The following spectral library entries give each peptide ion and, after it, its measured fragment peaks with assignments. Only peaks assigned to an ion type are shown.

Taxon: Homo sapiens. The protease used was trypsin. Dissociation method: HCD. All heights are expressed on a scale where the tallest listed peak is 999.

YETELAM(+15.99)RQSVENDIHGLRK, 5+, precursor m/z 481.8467
	136.0762; 999 "imm(Y)"
	293.1141; 641 "b2+"
	305.6938; 626 "y5++"
	473.3211; 623 "y4+"
	541.2929; 590 "y9++"
	610.3804; 578 "y5+"
	265.1191; 568 "a2+"
	110.0720; 478 "imm(H)"
	362.2360; 444 "y6++"
	532.2880; 426 "y9-H2O++"
	590.6425; 315 "y15+++"
	476.7718; 304 "y8++"
	566.9639; 287 "y14+++"
	231.0984; 276 "int ET"
	523.2060; 257 "b4+"
	102.0557; 201 "imm(E)"
	376.1513; 196 "b3-H2O+"
	505.1923; 180 "b4-H2O+"
	394.1617; 178 "b3+"
	129.1028; 139 "y1-H2O+"
	341.1102; 137 "int END-H2O"
	359.1208; 123 "int END"
	636.2886; 120 "b5+"
	203.1040; 119 "int ET-CO"
	213.0876; 114 "int ET-H2O"
	419.7495; 104 "y7++"
	723.4642; 103 "y6+"
	618.2831; 96 "b5-H2O+"
	230.0781; 91 "int ND"
Chance of being right: 99%

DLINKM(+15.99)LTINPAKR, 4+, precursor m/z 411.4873
	201.1234; 999 "a2+"
	471.3043; 390 "y4+"
	585.3440; 269 "y5+"
	175.1189; 233 "y1+"
	434.5844; 207 "y11+++"
	236.1555; 196 "y4++"
	229.1181; 180 "b2+"
	472.2835; 175 "y12+++"
	651.3723; 123 "y11++"
	293.1762; 96 "y5++"
	187.1441; 87 "int LT-CO"
	698.4326; 86 "y6+"
	530.3039; 77 "y9++"
	400.2389; 76 "y7++"
	568.3176; 71 "y5-NH3+"
	243.1443; 69 "int NK"
	215.1392; 66 "int LT"
	284.6619; 38 "y5-NH3++"
	197.1289; 37 "int LT-H2O"
	396.5684; 34 "y10+++"
	594.3502; 34 "y10++"
	374.2535; 32 "y3+"
	349.7211; 32 "y6++"
Chance of being right: 99%

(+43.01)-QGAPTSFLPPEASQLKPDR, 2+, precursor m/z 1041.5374
	1237.6539; 999 "y11+"
	229.0941; 376 "b2+"
	300.1300; 268 "b3+"
	619.3367; 221 "y11++"
	387.2010; 182 "y3+"
	268.1292; 167 "int PTS-H2O"
	433.2093; 149 "int PTSF"
	1140.5991; 135 "y10+"
	1351.7418; 127 "y12+ iso1"
	1350.7427; 117 "y12+"
	175.1189; 106 "y1+"
	914.5034; 102 "y8+"
	286.1397; 54 "int PTS"
	1497.8043; 53 "y13+"
	1220.6428; 51 "y11-NH3+"
	172.0719; 50 "b1+"
	272.1363; 46 "a3+"
	515.2961; 41 "y4+"
	171.1131; 40 "int PT-CO"
	546.2963; 37 "int PTSFL"
	199.1081; 37 "int PT"
	570.8031; 36 "y10++"
	1219.6475; 30 "y11-H2O+"
	212.0676; 29 "b2-NH3+"
Chance of being right: 99%

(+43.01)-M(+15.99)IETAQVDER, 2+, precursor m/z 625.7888
	191.0492; 999 "b1+"
	304.1624; 919 "y2+"
	175.1194; 651 "y1+"
	818.4011; 539 "y7+"
	717.3555; 325 "y6+"
	947.4424; 303 "y8+"
	1060.5167; 253 "y9+"
	102.0558; 249 "imm(E)"
	101.0716; 121 "imm(Q)"
	158.0930; 114 "y1-NH3+"
	112.0876; 100 "imm(R-NH3)"
	304.1317; 89 "b2+"
	163.0537; 83 "a1+"
	930.4312; 76 "y8-NH3+"
Chance of being right: 99%